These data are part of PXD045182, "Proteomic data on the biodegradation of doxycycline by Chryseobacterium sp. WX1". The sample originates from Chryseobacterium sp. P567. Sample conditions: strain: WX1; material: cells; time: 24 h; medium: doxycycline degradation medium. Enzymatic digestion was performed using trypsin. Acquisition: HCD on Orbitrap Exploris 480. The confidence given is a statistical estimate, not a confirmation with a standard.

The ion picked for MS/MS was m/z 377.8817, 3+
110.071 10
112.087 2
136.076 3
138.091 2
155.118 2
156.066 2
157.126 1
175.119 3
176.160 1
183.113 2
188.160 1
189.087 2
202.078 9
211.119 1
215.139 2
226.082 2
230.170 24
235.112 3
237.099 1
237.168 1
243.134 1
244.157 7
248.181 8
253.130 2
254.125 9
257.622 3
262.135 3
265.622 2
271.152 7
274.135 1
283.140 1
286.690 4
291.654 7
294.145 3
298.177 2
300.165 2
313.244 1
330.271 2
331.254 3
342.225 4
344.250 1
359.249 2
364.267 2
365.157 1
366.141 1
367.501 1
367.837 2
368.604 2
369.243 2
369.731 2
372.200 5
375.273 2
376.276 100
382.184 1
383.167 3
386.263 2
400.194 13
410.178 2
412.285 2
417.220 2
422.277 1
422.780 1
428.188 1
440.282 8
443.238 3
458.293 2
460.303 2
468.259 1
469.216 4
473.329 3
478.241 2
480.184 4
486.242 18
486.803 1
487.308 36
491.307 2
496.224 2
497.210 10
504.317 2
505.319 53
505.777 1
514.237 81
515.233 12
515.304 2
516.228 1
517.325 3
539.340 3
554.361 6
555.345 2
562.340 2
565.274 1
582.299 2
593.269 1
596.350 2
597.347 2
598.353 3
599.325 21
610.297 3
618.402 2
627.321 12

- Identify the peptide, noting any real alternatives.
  {"NRENLEK[TMT6plex]": "98%"}

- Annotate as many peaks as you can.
  112.087 imm(R-17), 215.139 int. LE-28, 230.170 cleaved tag, 243.134 int. LE, 244.157 y2-18(2+), 254.125 b2-17, 257.622 b4(2+), 271.152 b2, 359.249 y1-17, 376.276 y1, 382.184 b3-18, 383.167 b3-17, 400.194 b3, 486.242 a4, 487.308 y2-18, 496.224 b4-18, 497.210 b4-17, 505.319 y2, 514.237 b4, 599.325 a5, 610.297 b5-17, 618.402 y3, 627.321 b5

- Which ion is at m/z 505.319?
  m/z 505.319 is assigned as y2, that is, the last 2 residues (EK), charge 1+.